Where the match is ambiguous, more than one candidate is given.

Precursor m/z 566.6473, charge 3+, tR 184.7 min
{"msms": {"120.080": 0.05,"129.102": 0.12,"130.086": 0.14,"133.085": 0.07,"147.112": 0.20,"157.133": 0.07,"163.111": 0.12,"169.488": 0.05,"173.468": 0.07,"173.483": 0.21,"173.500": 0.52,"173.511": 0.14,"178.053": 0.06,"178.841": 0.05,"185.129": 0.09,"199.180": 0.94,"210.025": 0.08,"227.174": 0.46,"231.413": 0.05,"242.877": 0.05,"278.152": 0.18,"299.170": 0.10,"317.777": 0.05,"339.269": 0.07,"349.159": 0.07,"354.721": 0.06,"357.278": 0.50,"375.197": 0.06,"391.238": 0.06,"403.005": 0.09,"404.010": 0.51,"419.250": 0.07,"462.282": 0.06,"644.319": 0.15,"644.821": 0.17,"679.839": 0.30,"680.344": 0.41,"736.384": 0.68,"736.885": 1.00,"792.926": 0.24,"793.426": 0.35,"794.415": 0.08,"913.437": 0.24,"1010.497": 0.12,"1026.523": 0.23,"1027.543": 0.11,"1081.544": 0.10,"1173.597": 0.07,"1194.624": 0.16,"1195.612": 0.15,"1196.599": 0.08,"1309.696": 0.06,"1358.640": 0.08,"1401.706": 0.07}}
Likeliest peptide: ILLANFLAQTEALMK, carrying a sodium ion in place of a proton (+21.982 Da) at an undetermined site
Estimated confidence: 90%
Observed mass: 1696.920 Da
Interpreted peaks: 736.885 is y13(2+) iso1, 199.180 is a2, 736.384 is y13(2+), 227.174 is b2, 680.344 is y12(2+) iso1, 793.426 is y14(2+) iso1, 679.839 is y12(2+), 792.926 is y14(2+), 913.437 is y8, 1026.523 is y9, 147.112 is y1, 278.152 is y2, 644.821 is y11(2+) iso1, 644.319 is y11(2+), 130.086 is y1-NH3, 129.102 is y1-H2O, 299.170 is internal-LAN, 1173.597 is y10, 349.159 is y6-NH3(2+), 391.238 is y3, 120.080 is F immonium

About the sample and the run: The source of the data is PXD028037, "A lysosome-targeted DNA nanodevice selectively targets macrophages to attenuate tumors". Source organism: Mus musculus. Proteolysis was carried out with trypsin. Note that the data were acquired on Orbitrap Fusion Lumos with HCD fragmentation.